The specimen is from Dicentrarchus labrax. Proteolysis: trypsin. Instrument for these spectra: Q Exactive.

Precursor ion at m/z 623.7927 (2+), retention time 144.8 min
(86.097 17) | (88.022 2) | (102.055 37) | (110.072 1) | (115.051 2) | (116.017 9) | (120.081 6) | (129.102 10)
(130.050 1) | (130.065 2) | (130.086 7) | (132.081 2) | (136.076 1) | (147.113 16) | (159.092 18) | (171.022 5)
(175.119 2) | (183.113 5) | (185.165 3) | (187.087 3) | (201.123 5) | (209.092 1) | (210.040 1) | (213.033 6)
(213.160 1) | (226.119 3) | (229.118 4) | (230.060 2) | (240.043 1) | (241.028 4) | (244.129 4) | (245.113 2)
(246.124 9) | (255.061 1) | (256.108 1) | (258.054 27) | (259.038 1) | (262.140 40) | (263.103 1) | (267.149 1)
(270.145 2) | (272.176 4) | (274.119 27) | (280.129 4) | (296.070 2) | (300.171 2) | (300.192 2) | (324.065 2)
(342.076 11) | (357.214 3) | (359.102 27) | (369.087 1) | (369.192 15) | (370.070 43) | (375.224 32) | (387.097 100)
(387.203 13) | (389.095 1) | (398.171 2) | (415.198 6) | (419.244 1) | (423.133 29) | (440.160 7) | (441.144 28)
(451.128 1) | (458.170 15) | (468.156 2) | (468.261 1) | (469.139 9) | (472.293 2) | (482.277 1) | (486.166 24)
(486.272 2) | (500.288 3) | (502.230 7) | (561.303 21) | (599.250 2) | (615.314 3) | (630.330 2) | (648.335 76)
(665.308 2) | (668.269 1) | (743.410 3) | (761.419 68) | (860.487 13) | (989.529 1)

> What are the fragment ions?
86.097: imm(L/I), 102.055: imm(E), 129.102: y1-H2O, 130.086: y1-NH3, 147.113: y1, 159.092: imm(W), 183.113: internal-IS-H2O, 185.165: internal-VI-CO, 201.123: internal-IS, 213.160: internal-VI, 229.118: internal-EV, 230.060: a2, 240.043: b2-H2O, 241.028: b2-NH3, 244.129: y2-H2O, 245.113: y2-NH3, 246.124: internal-SW-CO, 256.108: internal-SW-H2O, 258.054: b2, 262.140: y2, 272.176: internal-WL-CO, 274.119: internal-SW, 300.171: internal-WL, 300.192: internal-VIS, 357.214: y3-H2O, 359.102: a3, 369.087: b3-H2O, 369.192: internal-ISW-H2O, 370.070: b3-NH3, 375.224: y3, 387.097: b3, 387.203: internal-ISW, 415.198: internal-WLD, 458.170: a4, 468.156: b4-H2O, 469.139: b4-NH3, 486.166: b4, 486.272: internal-VISW, 500.288: internal-ISWL, 502.230: internal-SWLD, 561.303: y4, 599.250: b5, 630.330: y5-H2O, 648.335: y5, 668.269: b6-H2O, 743.410: y6-H2O, 761.419: y6, 860.487: y7, 989.529: y8

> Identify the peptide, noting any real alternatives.
  C[Carbamidomethyl]N[Ammonia-loss]EVISWLDK: 90%

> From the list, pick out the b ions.
b2, b3, b4 and b5.